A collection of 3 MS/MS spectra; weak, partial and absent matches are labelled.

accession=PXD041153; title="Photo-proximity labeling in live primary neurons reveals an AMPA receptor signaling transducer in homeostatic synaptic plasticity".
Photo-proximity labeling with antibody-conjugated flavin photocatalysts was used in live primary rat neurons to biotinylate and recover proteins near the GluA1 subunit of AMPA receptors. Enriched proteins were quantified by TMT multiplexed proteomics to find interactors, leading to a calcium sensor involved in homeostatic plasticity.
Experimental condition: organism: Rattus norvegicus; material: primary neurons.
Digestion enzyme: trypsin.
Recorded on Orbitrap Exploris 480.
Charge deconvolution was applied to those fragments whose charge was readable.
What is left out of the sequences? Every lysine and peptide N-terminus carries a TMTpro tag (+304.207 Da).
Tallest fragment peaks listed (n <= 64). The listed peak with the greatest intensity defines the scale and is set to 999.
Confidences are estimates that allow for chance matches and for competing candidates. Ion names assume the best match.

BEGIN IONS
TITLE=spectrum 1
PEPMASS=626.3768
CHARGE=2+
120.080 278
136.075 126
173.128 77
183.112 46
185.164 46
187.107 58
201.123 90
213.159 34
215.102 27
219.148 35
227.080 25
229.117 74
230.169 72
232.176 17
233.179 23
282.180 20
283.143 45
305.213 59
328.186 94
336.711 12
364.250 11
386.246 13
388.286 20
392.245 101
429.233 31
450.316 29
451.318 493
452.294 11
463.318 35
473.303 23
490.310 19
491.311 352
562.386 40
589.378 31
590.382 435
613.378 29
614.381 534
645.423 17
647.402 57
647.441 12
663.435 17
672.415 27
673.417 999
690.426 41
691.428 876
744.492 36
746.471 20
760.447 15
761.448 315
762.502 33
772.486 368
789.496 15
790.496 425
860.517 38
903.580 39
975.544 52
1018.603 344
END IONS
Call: not identified

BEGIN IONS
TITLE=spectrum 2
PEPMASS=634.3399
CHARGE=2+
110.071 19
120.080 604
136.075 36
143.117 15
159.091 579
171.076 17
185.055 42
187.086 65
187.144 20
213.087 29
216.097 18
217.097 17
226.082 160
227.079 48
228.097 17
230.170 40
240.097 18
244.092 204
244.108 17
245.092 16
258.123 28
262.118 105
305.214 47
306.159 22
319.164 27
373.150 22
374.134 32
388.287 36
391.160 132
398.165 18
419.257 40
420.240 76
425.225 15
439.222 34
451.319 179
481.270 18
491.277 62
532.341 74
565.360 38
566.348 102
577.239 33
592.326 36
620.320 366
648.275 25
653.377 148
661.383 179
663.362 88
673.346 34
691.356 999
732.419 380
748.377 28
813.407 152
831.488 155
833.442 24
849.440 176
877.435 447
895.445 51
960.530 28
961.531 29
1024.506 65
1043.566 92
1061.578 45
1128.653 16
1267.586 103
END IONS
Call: unknown

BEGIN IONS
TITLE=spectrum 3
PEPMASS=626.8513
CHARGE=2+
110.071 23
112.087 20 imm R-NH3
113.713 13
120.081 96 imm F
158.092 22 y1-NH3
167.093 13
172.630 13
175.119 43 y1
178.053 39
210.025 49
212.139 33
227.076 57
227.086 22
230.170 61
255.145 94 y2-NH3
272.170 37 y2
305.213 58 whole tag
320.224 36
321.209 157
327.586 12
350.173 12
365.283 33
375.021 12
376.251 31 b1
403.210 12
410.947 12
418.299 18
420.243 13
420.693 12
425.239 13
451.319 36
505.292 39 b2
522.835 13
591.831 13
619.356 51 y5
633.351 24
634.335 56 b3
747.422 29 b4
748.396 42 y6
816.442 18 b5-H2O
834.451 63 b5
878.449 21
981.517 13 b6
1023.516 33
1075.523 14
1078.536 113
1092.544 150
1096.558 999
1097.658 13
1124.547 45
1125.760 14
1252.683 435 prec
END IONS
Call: AEELSFPR (confidence 90%)
Share of listed intensity explained: 35%
Bonds covered: 7 of 7
Order not fixed by the main ion series: none